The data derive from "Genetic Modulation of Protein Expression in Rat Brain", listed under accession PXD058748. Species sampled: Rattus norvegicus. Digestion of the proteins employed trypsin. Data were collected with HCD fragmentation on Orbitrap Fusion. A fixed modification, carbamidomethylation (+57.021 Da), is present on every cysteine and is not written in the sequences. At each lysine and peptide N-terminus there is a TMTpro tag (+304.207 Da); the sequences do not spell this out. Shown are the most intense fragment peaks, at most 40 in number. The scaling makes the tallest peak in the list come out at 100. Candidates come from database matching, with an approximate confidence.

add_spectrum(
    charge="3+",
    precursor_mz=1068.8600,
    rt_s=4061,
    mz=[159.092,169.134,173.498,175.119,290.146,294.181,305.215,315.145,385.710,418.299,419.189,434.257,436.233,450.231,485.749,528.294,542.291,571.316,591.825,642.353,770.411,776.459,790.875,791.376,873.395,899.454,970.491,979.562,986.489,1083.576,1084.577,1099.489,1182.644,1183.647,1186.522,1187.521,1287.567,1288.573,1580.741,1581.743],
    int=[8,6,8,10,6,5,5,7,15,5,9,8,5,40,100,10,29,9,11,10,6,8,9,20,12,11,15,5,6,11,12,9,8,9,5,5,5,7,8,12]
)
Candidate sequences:
  EHAQEAIVWQQPPVTSPEPLEDEDR (99%)
Chemical formula: C134[13C]7H215N35[15N]2O48
Monoisotopic mass: 3203.5696 Da
Explained intensity: 85%
Bonds covered: 16 of 24
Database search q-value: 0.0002
Protein: Protein phosphatase 1 regulatory subunit 16A (Ppp1r16a, A6HSC4)
Protein positions: 365-389
Observed mass: 3203.558 Da
Annotated peaks:
y(1)	175.12
y(2)	290.15
y(3)	419.19
y(7)	873.40
y(9)	1099.49
y(10)	1186.52
y(11)	1287.57
y(14)	1580.74
y(14)^2+	790.88
b(1)	434.26
b(2)	571.32
b(3)	642.35
b(4)	770.41
b(4)^2+	385.71
b(5)	899.45
b(5)^2+	450.23
b(6)	970.49
b(6)^2+	485.75
b(7)	1083.58
b(7)^2+	542.29
b(8)	1182.64
b(8)^2+	591.83
internal PPV	294.18
internal WQ	315.15
imm W	159.09
tag ion	305.22
b(7) M+1	1084.58
b(8) M+1	1183.65
y(10) M+1	1187.52
y(11) M+1	1288.57
y(14) M+1	1581.74